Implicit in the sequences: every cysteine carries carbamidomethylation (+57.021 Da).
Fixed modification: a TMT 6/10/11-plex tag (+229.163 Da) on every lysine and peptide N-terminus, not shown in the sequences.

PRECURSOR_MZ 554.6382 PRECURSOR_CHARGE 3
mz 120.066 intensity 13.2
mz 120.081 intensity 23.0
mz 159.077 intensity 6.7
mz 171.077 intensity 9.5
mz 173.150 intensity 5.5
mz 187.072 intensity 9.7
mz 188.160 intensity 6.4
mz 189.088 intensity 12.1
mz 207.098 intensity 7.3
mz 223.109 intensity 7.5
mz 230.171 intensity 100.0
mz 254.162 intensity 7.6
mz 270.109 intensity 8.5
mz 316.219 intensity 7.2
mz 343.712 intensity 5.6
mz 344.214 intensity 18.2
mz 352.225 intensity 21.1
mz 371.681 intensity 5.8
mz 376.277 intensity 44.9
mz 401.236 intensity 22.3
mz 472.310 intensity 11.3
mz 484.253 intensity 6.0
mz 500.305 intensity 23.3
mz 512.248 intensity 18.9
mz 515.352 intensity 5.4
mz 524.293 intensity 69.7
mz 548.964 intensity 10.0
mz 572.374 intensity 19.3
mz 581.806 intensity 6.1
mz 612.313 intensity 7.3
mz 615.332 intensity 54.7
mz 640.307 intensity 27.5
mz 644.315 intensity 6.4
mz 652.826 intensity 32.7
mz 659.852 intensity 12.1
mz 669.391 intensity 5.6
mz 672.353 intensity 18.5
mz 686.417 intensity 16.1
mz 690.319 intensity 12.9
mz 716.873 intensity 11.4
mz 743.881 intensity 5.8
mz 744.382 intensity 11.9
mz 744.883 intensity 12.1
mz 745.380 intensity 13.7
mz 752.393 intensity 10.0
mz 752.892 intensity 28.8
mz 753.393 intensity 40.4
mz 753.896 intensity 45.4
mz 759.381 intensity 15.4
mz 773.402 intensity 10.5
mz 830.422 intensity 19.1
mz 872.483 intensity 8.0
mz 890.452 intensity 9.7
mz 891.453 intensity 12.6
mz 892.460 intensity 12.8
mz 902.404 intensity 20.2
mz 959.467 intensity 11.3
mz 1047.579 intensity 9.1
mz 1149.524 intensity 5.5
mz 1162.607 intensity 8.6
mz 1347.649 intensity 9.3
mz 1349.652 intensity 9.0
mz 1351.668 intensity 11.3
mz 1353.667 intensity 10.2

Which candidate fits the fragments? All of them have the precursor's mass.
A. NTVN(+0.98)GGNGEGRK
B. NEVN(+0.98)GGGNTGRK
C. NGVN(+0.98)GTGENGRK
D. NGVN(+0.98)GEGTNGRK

Answer: C
In terms of matched b and y ions, the counts are 4 for A, 4 for B, 15 for C and 13 for D.

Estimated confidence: 99%
Peak assignments:
159.077  internal-GT
187.072  internal-GE
230.171  tag ion
316.219  a1
343.712  y4-NH3 2+
344.214  b1
352.225  y4 2+
376.277  y1
401.236  b2
472.310  a3
500.305  b3
515.352  y2-NH3
524.293  y8 2+
548.964  p-NH3 3+
572.374  y3-NH3
581.806  y9 2+
615.332  b4
659.852  y11 2+
672.353  b5
686.417  y4-NH3
773.402  b6
830.422  b7
872.483  y6-NH3
959.467  b8
1047.579  y8
1162.607  y9